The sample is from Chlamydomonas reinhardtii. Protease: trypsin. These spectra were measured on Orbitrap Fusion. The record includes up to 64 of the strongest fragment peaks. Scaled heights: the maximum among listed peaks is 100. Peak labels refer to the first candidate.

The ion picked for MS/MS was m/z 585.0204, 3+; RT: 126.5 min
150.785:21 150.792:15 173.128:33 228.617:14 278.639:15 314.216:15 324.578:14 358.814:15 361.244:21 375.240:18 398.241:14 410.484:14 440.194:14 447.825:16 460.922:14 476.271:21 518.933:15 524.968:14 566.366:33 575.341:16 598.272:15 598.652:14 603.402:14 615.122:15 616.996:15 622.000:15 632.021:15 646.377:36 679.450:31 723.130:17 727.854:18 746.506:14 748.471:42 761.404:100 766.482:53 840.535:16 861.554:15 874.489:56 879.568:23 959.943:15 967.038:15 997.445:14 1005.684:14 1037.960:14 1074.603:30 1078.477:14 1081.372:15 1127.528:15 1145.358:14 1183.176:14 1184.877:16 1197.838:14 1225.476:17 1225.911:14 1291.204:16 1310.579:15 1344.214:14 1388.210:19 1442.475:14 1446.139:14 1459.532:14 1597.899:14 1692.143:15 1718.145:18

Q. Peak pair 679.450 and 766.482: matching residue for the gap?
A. Gap of 87.032 observed, consistent with residue mass 87.032 for serine (S).

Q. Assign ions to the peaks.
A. 361.244 y3 +TLK, 476.271 y4 +D, 575.341 y5 +V, 646.377 y6 +A, 761.404 y7 +D, 874.489 y8 +L, 1074.603 y10 +SI, 566.366 b5, 679.450 b6 +I, 766.482 b7 +S, 879.568 b8 +I, 748.471 b7-18, 861.554 b8-18

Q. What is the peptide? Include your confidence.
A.
#1 KNPLLISILDAVDTLK: high, 99%

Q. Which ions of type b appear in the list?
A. b5, b6, b7 and b8.

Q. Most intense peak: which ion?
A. Ion: y7. m/z: 761.404. Corresponds to the last 7 residues (DAVDTLK), charge 1+.